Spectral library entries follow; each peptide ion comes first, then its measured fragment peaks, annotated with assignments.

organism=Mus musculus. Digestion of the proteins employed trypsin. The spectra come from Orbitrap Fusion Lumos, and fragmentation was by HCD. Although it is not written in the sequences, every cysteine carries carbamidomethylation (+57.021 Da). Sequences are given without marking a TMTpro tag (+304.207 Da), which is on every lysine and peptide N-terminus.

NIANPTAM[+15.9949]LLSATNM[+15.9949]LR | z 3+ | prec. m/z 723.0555
110.071/0.07, 120.081/0.12, 136.076/0.07, 138.055/0.05,
155.081/0.03, 171.113/0.06, 175.119/0.12 = y1+, 178.254/0.08,
178.264/0.21, 181.097/0.22, 186.087/0.04, 199.108/0.08,
201.124/0.06, 210.025/0.04, 219.080/0.05, 227.103/0.05,
229.119/0.03, 230.170/0.10, 233.132/0.08, 252.135/0.09 = internal PTA-H2O,
261.127/0.03, 270.145/0.05 = internal PTA, 295.140/0.08, 302.117/0.03,
302.193/0.10, 305.215/0.09 = tag ion, 323.224/0.04, 330.111/0.04,
359.215/0.06, 367.722/0.05, 388.288/0.04, 404.283/0.07,
407.741/0.04, 417.181/0.11 = internal PTAM[+15.9949], 418.298/0.04, 419.257/0.20 = b1+,
440.746/0.14, 449.259/0.22, 451.320/0.22, 452.284/0.04,
462.269/0.06, 470.780/0.06, 476.267/0.06, 484.778/0.26,
493.786/0.03, 504.346/0.04 = a2+, 508.342/0.10, 531.384/0.03,
532.342/0.29 = b2+, 549.283/0.04 = y4+, 558.296/0.03, 567.306/0.03,
569.304/0.04, 574.390/0.03, 575.388/0.04 = a3+, 586.331/0.10 = y5-CH4SO+,
594.357/0.05, 603.379/0.45 = b3+, 607.411/0.07, 620.407/0.03,
632.891/0.13, 637.387/0.05, 650.331/0.05 = y5+, 657.367/0.13 = y6-CH4SO+,
672.403/0.05, 689.426/0.07 = a4+, 716.422/0.04, 717.422/1.00 = b4+,
719.394/0.05, 721.366/0.07 = y6+, 726.388/0.04, 734.440/0.07,
744.401/0.44 = y7-CH4SO+, 774.949/0.04, 803.459/0.07, 806.503/0.04,
808.400/0.32 = y7+, 811.500/0.03, 854.391/0.04, 857.485/0.32 = y8-CH4SO+,
881.499/0.04, 915.522/0.07 = b6+, 921.483/0.20 = y8+, 950.528/0.04,
951.529/0.04, 968.551/0.03 = b7-H2O+, 969.549/0.03 = b7-H2O+ isotope, 970.572/0.13 = y9-CH4SO+,
986.558/0.06 = b7+, 988.537/0.03, 1007.015/0.03, 1007.510/0.05,
1034.565/0.07 = y9+, 1053.608/0.10, 1111.428/0.03, 1111.556/0.04,
1117.607/0.09 = y10-CH4SO+, 1124.642/0.08, 1188.643/0.05 = y11-CH4SO+, 1252.638/0.03 = y11+
ID confidence: confident, 99%

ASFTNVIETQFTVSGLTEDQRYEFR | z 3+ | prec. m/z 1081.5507
104.107/0.19, 110.071/0.06, 120.081/0.07 = imm. F, 136.076/0.13 = imm. Y,
173.149/0.06, 175.119/0.38 = y1+, 178.259/1.00, 185.712/0.07,
186.088/0.11, 197.847/0.07, 223.957/0.07, 223.970/0.07,
230.113/0.12, 230.170/0.28, 232.177/0.09, 305.215/0.25 = tag ion,
322.188/0.85 = y2+, 323.226/0.18, 341.144/0.10, 345.160/0.15,
348.258/0.13 = a1+, 357.710/0.16, 366.714/0.23, 374.407/0.07,
376.253/0.31 = b1+, 376.289/0.07, 386.961/0.08, 404.220/0.19,
404.283/0.34, 416.249/0.19, 425.255/0.12, 441.219/0.11 = y6-NH3++,
449.731/0.91 = y6++, 451.320/0.44, 462.761/0.31, 463.284/0.17 = b2+,
489.286/0.10, 503.353/0.45, 505.329/0.08, 507.243/0.10 = y7++,
519.303/0.09, 524.804/0.23, 562.355/0.17, 577.269/0.10,
582.359/0.38 = a3+, 598.388/0.09, 610.354/0.13 = b3+, 614.295/0.18 = y4+,
653.399/0.27, 663.403/0.08, 711.406/0.21 = b4+, 732.424/0.28,
747.437/0.17, 750.432/0.22, 781.452/0.09, 792.572/0.08,
810.745/0.21, 825.443/0.64 = b5+, 831.483/0.09, 843.489/0.17,
849.501/0.20, 856.430/0.10, 862.462/0.16, 881.429/0.28 = y6-NH3+,
882.421/0.10, 882.506/0.20, 898.451/0.47 = y6+, 904.477/0.12,
924.518/0.58 = b6+, 956.571/0.10, 961.022/0.12, 961.525/0.20,
975.549/0.20, 1013.600/0.11, 1032.526/0.18, 1037.595/0.26 = b7+,
1039.002/0.16 = y17++, 1041.033/0.14, 1048.590/0.15, 1057.958/0.08,
1075.877/0.10 = precursor-NH3+++, 1122.568/0.09, 1166.634/0.15 = b8+, 1179.583/0.11,
1215.606/0.13, 1226.806/0.09, 1250.625/0.11, 1365.756/0.09,
1366.650/0.11, 1391.186/0.14, 1396.672/0.12, 1434.203/0.09 = y24++,
1483.682/0.10 = y12-NH3+, 1520.249/0.12, 1526.741/0.10, 1533.239/0.23,
1536.257/0.19, 1541.753/0.30, 1542.254/0.81, 1855.330/0.10
ID confidence: confident, 99%

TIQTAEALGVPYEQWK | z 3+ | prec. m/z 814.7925
101.071/0.07 = imm. Q, 102.055/0.06 = imm. E, 110.067/0.08, 110.071/0.71,
113.792/0.04, 114.809/0.05, 120.081/0.08, 136.076/0.12 = imm. Y,
141.965/0.06, 158.964/0.09, 159.092/0.08 = imm. W, 161.668/0.05,
170.051/0.06, 173.092/0.09, 174.861/0.07, 175.119/0.42,
178.262/1.00, 182.210/0.07, 201.087/0.16, 230.170/0.17,
233.129/0.19, 251.151/0.11, 261.123/0.17, 269.161/0.46,
302.135/0.11 = internal TAE, 305.215/0.18 = tag ion, 323.226/0.28, 338.182/0.26,
355.315/0.07, 365.724/0.40, 374.731/0.26, 387.242/0.07,
390.166/0.15 = internal PYE, 400.743/0.09, 401.243/0.90, 410.248/0.32,
429.087/0.08, 451.320/0.56 = y1+, 465.765/0.13, 474.270/0.08,
474.770/0.50, 475.325/0.08, 479.036/0.08, 510.290/0.25,
518.227/0.08 = internal PYEQ, 519.347/0.24 = b2+, 543.136/0.12, 577.813/0.20 = y6++,
582.872/0.12, 617.641/0.19, 637.400/0.43 = y2+, 647.406/0.40 = b3+,
650.303/0.17, 714.411/0.09, 730.443/0.09 = b4-H2O+, 748.447/0.30 = b4+,
765.463/0.18 = y3+, 789.882/0.10, 819.485/0.18 = b5+, 871.496/0.14,
894.506/0.20 = y4+, 925.456/0.21, 925.955/0.33, 934.964/0.10,
948.535/0.31 = b6+, 982.499/0.20, 1019.567/0.42 = b7+, 1132.652/0.10 = b8+,
1154.616/0.76 = y6+, 1189.677/0.39 = b9+, 1612.984/0.10, 1615.589/0.07
ID confidence: confident, 99%